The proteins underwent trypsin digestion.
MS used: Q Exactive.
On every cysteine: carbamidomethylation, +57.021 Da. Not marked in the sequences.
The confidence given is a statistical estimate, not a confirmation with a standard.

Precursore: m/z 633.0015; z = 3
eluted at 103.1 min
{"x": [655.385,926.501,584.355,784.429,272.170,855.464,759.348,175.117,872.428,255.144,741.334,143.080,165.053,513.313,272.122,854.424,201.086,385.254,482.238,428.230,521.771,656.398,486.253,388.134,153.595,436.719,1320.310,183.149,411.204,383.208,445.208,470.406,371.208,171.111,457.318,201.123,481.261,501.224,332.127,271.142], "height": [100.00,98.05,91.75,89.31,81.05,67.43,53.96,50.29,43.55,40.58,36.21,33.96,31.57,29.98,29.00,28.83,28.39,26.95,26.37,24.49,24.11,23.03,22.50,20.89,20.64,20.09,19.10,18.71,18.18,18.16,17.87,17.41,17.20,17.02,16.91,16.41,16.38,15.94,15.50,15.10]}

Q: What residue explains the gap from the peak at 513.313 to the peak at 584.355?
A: Observed 71.042, residue mass 71.037, matched to alanine (A).

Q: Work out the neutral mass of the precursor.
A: Computed: 1895.983 Da. Method: (m/z − 1.00728) × 3.

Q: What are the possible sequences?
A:
* QWLAMELVAAEAAQLPR [0.99]

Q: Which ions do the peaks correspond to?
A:
175.117,y1
272.170,y2
385.254,y3
513.313,y4
584.355,y5
655.385,y6
784.429,y7
855.464,y8
926.501,y9
428.230,b3
759.348,b6
872.428,b7
255.144,y2-NH3
411.204,b3-NH3
482.238,b4-NH3
741.334,b6-H2O
854.424,b7-H2O
143.080,int(AA)
171.111,int(VA)
201.086,int(AE)
272.122,int(AAE)
332.127,int(AME)
371.208,int(WLA)
445.208,int(LAME)

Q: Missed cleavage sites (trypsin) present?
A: No site was missed.

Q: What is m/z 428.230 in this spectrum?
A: The signal at m/z 428.230 is annotated b3: the first 3 residues (QWL), charge 1+.

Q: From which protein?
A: Putative Glycosyl hydrolase, family 13 (NITMOv2_1021, A0A0K2G926), residues 37 to 53.